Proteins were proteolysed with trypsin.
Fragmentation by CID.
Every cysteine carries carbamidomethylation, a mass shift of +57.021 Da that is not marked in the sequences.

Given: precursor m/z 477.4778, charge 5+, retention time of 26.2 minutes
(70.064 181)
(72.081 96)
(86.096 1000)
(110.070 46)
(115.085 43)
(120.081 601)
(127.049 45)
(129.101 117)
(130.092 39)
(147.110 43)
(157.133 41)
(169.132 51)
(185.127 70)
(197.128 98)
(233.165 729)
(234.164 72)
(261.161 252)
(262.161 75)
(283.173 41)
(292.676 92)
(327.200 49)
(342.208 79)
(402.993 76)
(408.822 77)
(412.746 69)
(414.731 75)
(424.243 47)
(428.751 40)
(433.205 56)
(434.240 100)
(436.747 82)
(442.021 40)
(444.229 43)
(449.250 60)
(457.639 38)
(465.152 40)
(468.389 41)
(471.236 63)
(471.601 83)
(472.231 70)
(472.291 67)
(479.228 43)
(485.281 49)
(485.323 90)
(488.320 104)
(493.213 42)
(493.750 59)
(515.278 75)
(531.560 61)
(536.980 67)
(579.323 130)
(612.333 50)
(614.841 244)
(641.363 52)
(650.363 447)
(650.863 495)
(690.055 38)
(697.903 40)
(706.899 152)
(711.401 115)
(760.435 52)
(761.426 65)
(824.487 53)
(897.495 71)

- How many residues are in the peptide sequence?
  A total of 22 residues.

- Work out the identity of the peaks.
    147.110 y1 +K
  760.435 y7
  897.495 y8 +H
  449.250 y8++
  579.323 y10++ +FL
  614.841 y11++ +A
  650.363 y12++ +A
  706.899 y13++ +L
  471.601 y13+++
  536.980 y15+++ +PV
  261.161 b2 +FL
  433.205 b4 +GD
  436.747 b8++
  129.101 y1-H2O
  485.281 y4-H2O
  641.363 y12-H2O++
  697.903 y13-H2O++
  233.165 a2
  157.133 int(LA-CO)
  169.132 int(PV-CO)
  185.127 int(LA)
  197.128 int(PV)
  327.200 int(KTP)
  70.064 imm(P)
  72.081 imm(V)
  86.096 imm(L/I)
  110.070 imm(H)
  120.081 imm(F)
  650.863 y12++ M+1

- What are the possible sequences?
  FLGDIKTPVLAAFLHGISNNKK - firm, 99%

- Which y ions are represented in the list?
  y1, y7, y8, y10, y11, y12, y13 and y15.

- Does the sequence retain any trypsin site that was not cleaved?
  2, C-terminal to K6 and K21.

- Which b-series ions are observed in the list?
  b2, b4 and b8.